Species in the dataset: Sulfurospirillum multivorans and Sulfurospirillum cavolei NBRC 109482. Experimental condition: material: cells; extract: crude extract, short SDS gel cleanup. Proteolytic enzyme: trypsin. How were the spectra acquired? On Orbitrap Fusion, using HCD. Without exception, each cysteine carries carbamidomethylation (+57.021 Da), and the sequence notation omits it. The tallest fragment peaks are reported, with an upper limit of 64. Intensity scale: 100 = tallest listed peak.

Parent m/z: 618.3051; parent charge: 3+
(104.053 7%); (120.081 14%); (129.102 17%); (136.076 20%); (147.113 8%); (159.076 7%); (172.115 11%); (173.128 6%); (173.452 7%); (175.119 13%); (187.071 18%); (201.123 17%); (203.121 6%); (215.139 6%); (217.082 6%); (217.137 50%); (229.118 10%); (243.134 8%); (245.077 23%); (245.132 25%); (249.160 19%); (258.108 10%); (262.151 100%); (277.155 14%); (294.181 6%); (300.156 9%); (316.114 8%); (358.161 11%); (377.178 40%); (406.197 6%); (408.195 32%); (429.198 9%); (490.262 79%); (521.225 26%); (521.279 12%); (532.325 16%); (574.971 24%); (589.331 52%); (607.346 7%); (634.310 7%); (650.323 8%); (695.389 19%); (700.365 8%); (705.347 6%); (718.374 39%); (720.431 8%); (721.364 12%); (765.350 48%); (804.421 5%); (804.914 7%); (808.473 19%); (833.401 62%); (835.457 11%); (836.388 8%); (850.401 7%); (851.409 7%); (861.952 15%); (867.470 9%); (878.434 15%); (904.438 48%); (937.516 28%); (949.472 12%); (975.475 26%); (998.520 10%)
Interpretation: MIYIEDIAADEVLDSR, probability 0.99
Formula: C80H129N19O29S; Intensity explained: 71%; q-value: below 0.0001; Measured neutral mass: 1851.893 Da
Assigned peaks:
(104.053 7%) (Imm-M); (120.081 14%) (unassigned); (129.102 17%) (unassigned); (136.076 20%) (Imm-Y); (147.113 8%) (unassigned); (159.076 7%) (unassigned); (172.115 11%) (unassigned); (173.128 6%) (unassigned); (173.452 7%) (unassigned); (175.119 13%) (y1); (187.071 18%) (unassigned); (201.123 17%) (internal DI-CO); (203.121 6%) (unassigned); (215.139 6%) (internal IE-CO); (217.082 6%) (internal ED-CO); (217.137 50%) (a2); (229.118 10%) (internal DI); (243.134 8%) (internal IE); (245.077 23%) (internal ED); (245.132 25%) (b2); (249.160 19%) (internal IY-CO); (258.108 10%) (internal AAD); (262.151 100%) (y2); (277.155 14%) (internal IY); (294.181 6%) (unassigned); (300.156 9%) (unassigned); (316.114 8%) (internal ADE); (358.161 11%) (internal IED); (377.178 40%) (y3); (406.197 6%) (internal YIE); (408.195 32%) (b3); (429.198 9%) (unassigned); (490.262 79%) (y4); (521.225 26%) (internal YIED); (521.279 12%) (b4); (532.325 16%) (unassigned); (574.971 24%) (unassigned); (589.331 52%) (y5); (607.346 7%) (unassigned); (634.310 7%) (unassigned); (650.323 8%) (b5); (695.389 19%) (unassigned); (700.365 8%) (y6-H2O); (705.347 6%) (unassigned); (718.374 39%) (y6); (720.431 8%) (unassigned); (721.364 12%) (unassigned); (765.350 48%) (b6); (804.421 5%) (unassigned); (804.914 7%) (unassigned); (808.473 19%) (unassigned); (833.401 62%) (y7); (835.457 11%) (unassigned); (836.388 8%) (unassigned); (850.401 7%) (unassigned); (851.409 7%) (unassigned); (861.952 15%) (unassigned); (867.470 9%) (unassigned); (878.434 15%) (b7); (904.438 48%) (y8); (937.516 28%) (unassigned); (949.472 12%) (b8); (975.475 26%) (y9); (998.520 10%) (unassigned)
Probably mixed in: DAIELYPFLR, 2+, precursor 618.84. Ions: b2 = 187.071, b3 = 300.156, b4 = 429.198, y4 = 532.325, y5 = 695.389, b6 = 705.347, y6 = 808.473, y7 = 937.516